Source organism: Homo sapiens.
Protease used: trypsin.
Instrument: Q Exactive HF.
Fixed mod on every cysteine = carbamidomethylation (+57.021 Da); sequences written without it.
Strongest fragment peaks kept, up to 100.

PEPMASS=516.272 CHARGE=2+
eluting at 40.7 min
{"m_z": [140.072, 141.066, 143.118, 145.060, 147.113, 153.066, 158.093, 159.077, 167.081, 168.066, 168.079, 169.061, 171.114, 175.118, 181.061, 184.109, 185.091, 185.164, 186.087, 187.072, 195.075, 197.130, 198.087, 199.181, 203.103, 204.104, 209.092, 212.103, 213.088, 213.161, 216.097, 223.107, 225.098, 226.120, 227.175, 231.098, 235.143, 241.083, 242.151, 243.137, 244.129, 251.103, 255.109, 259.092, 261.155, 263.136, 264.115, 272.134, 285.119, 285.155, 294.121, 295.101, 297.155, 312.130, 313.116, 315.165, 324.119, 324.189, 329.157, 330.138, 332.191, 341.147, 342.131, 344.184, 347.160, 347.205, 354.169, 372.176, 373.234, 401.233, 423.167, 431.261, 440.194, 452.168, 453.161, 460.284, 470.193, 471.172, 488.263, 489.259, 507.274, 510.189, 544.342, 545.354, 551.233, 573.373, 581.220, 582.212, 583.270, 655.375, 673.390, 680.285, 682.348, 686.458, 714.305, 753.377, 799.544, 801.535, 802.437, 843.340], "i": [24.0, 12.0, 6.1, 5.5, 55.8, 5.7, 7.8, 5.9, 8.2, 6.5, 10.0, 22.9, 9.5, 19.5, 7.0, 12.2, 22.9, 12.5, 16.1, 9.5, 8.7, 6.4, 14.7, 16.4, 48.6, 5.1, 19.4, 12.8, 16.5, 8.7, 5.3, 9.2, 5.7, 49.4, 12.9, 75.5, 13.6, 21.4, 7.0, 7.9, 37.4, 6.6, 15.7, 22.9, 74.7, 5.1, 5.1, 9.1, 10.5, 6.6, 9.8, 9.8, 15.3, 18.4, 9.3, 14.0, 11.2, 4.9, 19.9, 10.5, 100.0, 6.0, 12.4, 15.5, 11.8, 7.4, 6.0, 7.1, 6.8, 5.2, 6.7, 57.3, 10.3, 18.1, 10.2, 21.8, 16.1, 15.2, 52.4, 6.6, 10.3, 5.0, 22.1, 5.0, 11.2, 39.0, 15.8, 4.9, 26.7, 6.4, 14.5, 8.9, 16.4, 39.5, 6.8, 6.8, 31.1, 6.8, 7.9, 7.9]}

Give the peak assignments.
147.113	y1 +K
261.155	y2 +N
332.191	y3 +A
431.261	y4 +V
544.342	y5 +L
673.390	y6 +E
802.437	y7 +E
244.129	y2-NH3
315.165	y3-NH3
655.375	y6-H2O
212.103	b2-H2O
213.088	b2-NH3
341.147	b3-H2O
342.131	b3-NH3
470.193	b4-H2O
471.172	b4-NH3
583.270	b5-H2O
682.348	b6-H2O
753.377	b7-H2O
507.274	precursor-H2O++
285.155	int. VAN
354.169	int. EEL-H2O
372.176	int. EEL

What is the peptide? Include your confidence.
1. QTEELVANK 99%

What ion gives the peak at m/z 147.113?
The signal at m/z 147.113 is annotated y1: the last residue (K), charge 1+.

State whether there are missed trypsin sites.
No missed sites.

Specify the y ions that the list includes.
y1, y2, y3, y4, y5, y6 and y7.